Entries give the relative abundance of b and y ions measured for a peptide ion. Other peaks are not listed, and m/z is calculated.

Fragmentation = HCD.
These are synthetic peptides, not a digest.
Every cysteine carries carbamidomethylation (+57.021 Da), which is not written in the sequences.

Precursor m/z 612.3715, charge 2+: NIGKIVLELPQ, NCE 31
	147.076(10.7) (y1)
	228.134(2.8) (b2)
	244.129(100.0) (y2)
	285.156(0.6) (b3)
	357.213(5.6) (y3)
	413.251(1.4) (b4)
	434.269(0.4) (b8++)
	486.256(0.4) (y4)
	490.811(0.2) (b9++)
	526.335(3.8) (b5)
	539.337(0.1) (b10++)
	599.340(0.1) (y5)
	625.403(4.2) (b6)
	738.487(4.4) (b7)
	867.530(9.8) (b8)
	980.614(10.6) (b9)
	996.609(1.3) (y9)

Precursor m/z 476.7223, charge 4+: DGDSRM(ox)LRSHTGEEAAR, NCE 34
	159.100(3.5) (y3++)
	173.056(7.8) (b2)
	175.119(35.0) (y1)
	223.622(1.0) (y4++)
	246.156(30.5) (y2)
	288.083(3.5) (b3)
	316.654(2.1) (y6++)
	317.193(74.5) (y3)
	367.177(12.9) (y7++)
	371.851(2.0) (y10+++)
	391.181(22.1) (b10+++)
	424.863(14.5) (b11+++)
	435.707(1.3) (y8++)
	443.870(16.8) (b12+++)
	446.236(100.0) (y4)
	474.222(2.7) (b8++)
	486.885(24.5) (b13+++)
	517.738(5.0) (b9++)
	529.899(14.6) (b14+++)
	539.602(6.1) (y14+++)
	553.578(4.0) (b15+++)
	557.273(14.2) (y10++)
	575.278(46.6) (y5)
	577.257(6.8) (b16+++)
	577.945(6.1) (y15+++)
	586.267(72.7) (b10++)
	596.952(9.0) (y16+++)
	632.300(59.3) (y6)
	636.791(1.8) (b11++)
	665.302(10.4) (b12++)
	729.823(11.2) (b13++)
	733.348(5.9) (y7)
	794.344(3.1) (b14++)

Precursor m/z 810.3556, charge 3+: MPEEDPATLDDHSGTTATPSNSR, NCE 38
	175.119(27.2) (y1)
	262.151(9.0) (y2)
	376.194(7.9) (y3)
	463.226(7.1) (y4)
	560.279(100.0) (y5)
	608.289(12.1) (y12++)
	661.326(33.5) (y6)
	723.316(6.3) (y14++)
	732.363(31.0) (y7)
	779.858(11.0) (y15++)
	833.411(32.3) (y8)
	934.459(23.2) (y9)
	991.480(63.1) (y10)
	1078.512(78.4) (y11)
	1149.510(4.8) (y22++)
	1215.571(31.0) (y12)
	1330.598(17.0) (y13)
	1445.625(20.1) (y14)

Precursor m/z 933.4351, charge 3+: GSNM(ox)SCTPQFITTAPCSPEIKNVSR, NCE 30
	145.061(1.1) (b2)
	175.119(3.5) (y1)
	259.104(12.9) (b3)
	262.151(5.7) (y2)
	358.724(1.4) (y6++)
	361.219(3.1) (y3)
	406.139(14.8) (b4)
	471.772(9.7) (y8++)
	475.262(9.5) (y4)
	493.171(5.5) (b5)
	515.288(7.7) (y9++)
	595.303(5.1) (y10++)
	603.357(10.6) (y5)
	643.830(73.8) (y11++)
	653.202(2.5) (b6)
	679.348(17.0) (y12++)
	716.441(7.2) (y6)
	729.872(7.1) (y13++)
	754.249(6.5) (b7)
	780.396(15.5) (y14++)
	836.938(8.7) (y15++)
	845.484(1.6) (y7)
	910.472(7.0) (y16++)
	942.537(28.6) (y8)
	974.501(2.7) (y17++)
	1023.028(45.5) (y18++)
	1029.569(15.2) (y9)
	1073.552(10.1) (y19++)
	1126.429(5.8) (b10)
	1153.567(6.4) (y20++)
	1189.599(7.4) (y10)
	1197.083(10.2) (y21++)
	1239.513(2.4) (b11)
	1270.601(3.2) (y22++)
	1286.652(100.0) (y11)
	1357.689(16.1) (y12)
	1458.737(11.9) (y13)
	1559.785(17.9) (y14)
	1672.869(3.3) (y15)
	1819.937(1.6) (y16)